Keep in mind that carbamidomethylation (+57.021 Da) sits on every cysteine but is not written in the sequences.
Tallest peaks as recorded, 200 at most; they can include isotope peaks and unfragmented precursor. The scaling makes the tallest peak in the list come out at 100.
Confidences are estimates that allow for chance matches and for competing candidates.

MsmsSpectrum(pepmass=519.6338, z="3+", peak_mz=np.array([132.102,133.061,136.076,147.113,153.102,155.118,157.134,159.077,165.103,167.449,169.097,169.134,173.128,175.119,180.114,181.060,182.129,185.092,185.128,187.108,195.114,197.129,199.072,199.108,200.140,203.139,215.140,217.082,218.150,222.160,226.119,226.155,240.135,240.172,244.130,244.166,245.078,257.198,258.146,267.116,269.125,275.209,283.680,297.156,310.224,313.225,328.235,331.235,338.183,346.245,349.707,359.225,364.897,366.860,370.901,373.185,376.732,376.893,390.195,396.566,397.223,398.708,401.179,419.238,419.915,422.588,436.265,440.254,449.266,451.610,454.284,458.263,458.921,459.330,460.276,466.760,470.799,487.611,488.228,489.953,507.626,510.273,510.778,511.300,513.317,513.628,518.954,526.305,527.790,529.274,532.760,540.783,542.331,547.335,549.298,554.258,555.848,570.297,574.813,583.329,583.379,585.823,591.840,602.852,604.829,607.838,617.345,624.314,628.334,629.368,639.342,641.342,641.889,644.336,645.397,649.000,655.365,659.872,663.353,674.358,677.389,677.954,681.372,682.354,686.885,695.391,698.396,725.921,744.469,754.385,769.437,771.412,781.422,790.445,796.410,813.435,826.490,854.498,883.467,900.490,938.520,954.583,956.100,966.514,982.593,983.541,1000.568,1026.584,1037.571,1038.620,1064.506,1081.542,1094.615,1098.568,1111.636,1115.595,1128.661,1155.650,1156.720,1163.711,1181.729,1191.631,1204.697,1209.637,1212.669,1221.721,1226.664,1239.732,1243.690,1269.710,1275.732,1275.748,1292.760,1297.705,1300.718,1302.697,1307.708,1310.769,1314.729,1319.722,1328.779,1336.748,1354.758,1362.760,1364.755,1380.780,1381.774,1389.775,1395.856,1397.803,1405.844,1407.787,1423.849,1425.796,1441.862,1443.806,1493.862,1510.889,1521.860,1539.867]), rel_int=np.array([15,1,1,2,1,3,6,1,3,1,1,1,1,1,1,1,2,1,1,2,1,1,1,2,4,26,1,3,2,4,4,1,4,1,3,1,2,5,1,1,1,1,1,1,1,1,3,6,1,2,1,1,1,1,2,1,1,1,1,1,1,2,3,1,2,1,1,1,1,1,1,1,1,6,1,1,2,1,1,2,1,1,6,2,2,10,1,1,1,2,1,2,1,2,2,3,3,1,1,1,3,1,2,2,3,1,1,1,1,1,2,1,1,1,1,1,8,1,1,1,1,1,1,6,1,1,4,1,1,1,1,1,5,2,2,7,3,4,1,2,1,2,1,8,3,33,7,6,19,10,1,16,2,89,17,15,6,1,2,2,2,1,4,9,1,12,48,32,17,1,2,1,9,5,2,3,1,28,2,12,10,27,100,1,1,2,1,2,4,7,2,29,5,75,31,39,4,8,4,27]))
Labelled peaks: y1 at 132.102; y2 at 203.139; y3 at 331.235; y4 at 459.330; y6 at 645.397; y7 at 744.469; y10 at 1156.720; y12 at 1441.862; b2 at 245.078; b3 at 401.179; b4 at 529.274; b6 at 813.435; b8 at 983.541; b9 at 1098.568; b10 at 1226.664; b11 at 1354.758; b12 at 1425.796; y2-H2O at 185.128; y3-H2O at 313.225; y12-H2O at 1423.849; b6-NH3 at 796.410; b6-NH3++ at 398.708; b8-NH3 at 966.514; b9-NH3 at 1081.542; b9-H2O++ at 540.783; b10-NH3 at 1209.637; b10-H2O++ at 604.829; b11-H2O at 1336.748; b12-H2O at 1407.787; a2 at 217.082; a3 at 373.185; a12 at 1397.803; precursor-H2O+++ at 513.628; internal KA at 200.140; internal DK at 244.130; internal KK at 257.198; internal KKA at 328.235
Best match: DERKQRVADKKAL, probability 99%
Modifications: none
Elemental formula: C65H117N23O21
Error: +0.1 ppm
Matched intensity: 53%
Backbone bonds with an ion: 11 of 12
From protein: Large ribosomal subunit protein uL18 (rpl-5, P49405)
Location: 272-284

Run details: Organism: Caenorhabditis elegans. Peptides were produced with chymotrypsin as the protease.